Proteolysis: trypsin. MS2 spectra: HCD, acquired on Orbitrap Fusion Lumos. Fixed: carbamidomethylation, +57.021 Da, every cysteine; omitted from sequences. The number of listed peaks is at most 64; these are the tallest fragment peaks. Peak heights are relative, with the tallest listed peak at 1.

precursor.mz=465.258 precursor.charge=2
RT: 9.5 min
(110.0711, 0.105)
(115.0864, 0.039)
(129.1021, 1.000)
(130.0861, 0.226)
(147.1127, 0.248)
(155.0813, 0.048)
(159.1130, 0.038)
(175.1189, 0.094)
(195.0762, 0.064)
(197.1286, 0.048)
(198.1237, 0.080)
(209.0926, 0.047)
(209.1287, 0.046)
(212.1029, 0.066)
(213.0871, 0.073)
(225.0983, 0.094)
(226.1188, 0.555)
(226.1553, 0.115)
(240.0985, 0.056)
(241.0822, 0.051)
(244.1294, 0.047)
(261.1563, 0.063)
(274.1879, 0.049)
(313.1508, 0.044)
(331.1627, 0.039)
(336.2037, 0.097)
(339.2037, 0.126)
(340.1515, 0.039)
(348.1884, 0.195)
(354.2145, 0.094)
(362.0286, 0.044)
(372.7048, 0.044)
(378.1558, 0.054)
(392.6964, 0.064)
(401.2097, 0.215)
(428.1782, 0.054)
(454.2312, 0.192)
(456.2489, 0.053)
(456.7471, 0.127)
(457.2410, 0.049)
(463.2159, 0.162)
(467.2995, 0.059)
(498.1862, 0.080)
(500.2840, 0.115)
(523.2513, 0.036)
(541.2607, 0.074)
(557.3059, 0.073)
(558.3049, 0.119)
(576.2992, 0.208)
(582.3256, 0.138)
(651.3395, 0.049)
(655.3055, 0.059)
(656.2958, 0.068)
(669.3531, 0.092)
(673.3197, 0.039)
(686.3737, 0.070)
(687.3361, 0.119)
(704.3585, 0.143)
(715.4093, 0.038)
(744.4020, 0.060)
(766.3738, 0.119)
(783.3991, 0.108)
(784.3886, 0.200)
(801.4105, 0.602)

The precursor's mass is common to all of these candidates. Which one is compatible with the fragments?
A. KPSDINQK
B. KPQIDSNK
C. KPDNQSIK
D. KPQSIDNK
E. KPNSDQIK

B
For the b and y ions, the match counts are 6 for A, 14 for B, 6 for C, 10 for D and 6 for E.

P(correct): 99%
Annotation: {"y1-18": 129.10, "y1-17": 130.09, "y1": 147.11, "internal-PQ-28": 198.12, "b2-17": 209.13, "internal-PQ": 226.12, "b2": 226.16, "y2-17": 244.13, "y2": 261.16, "y3-17": 331.16, "b3-18": 336.20, "internal-PQI": 339.20, "y3": 348.19, "b3": 354.21, "y7-17^2+": 392.70, "y7^2+": 401.21, "internal-PQID": 454.23, "parent-18^2+": 456.25, "parent-17^2+": 456.75, "y4": 463.22, "b4": 467.30, "internal-PQIDS": 541.26, "y5": 576.30, "b5": 582.33, "internal-PQIDSN": 655.31, "b6": 669.35, "y6-17": 687.34, "y6": 704.36, "b7-17": 766.37, "b7": 783.40, "y7-17": 784.39, "y7": 801.41}